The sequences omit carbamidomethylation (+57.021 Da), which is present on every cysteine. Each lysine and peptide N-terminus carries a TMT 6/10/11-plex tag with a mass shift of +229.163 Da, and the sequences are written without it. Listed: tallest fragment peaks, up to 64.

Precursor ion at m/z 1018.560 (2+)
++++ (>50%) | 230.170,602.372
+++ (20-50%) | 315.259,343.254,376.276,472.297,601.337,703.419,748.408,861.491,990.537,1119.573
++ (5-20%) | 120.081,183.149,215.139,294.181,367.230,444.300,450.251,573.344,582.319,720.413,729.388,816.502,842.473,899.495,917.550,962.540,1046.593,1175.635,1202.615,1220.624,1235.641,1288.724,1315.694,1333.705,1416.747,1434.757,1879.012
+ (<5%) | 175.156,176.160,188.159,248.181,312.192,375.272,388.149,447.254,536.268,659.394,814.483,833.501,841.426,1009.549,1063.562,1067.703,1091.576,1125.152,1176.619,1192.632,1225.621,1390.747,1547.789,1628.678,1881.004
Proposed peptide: IEEFLEETLTPEK
ID confidence: firm, 99%
Elemental formula: C87[13C]8H152N16[15N]2O30; Share of listed intensity explained: 84%; Bond coverage: 11 of 12; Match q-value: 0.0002; Source protein: Chloride intracellular channel protein 5 (CLIC5, Q9NZA1); Organism: Homo sapiens
Assignments: 602.372 y3 | 230.170 cleaved tag | 748.408 b4 | 376.276 y1 | 601.337 b3 | 472.297 b2 | 861.491 b5 | 703.419 y4 | 315.259 a1 | 343.254 b1 | 1119.573 b7 | 990.537 b6 | 1220.624 b8 | 573.344 a3 | 1434.757 b10 | 720.413 a4 | 1315.694 b9-18 | 1288.724 y9 | 1202.615 b8-18 | 816.502 y5 | 215.139 int(TL) | 1046.593 y7 | 120.081 imm. F | 917.550 y6 | 1175.635 y8 | 1416.747 b10-18 | 294.181 int(LTP-18) | 444.300 a2 | 962.540 a6 | 1333.705 b9 | 1009.549 precursor-18(2+) | 312.192 int(LTP) | 833.501 a5 | 1091.576 a7 | 1192.632 a8

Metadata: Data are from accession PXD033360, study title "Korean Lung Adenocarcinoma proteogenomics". The sample was obtained from Homo sapiens. Conditions of this sample: material: lung tissue; clinical group: never-smoker lung adenocarcinoma without EGFR or ALK alteration; extract: tryptic peptides, high-pH reversed-phase fraction, global proteome; fraction: 13. Protease used: trypsin. Spectra from Q Exactive, fragmentation method HCD.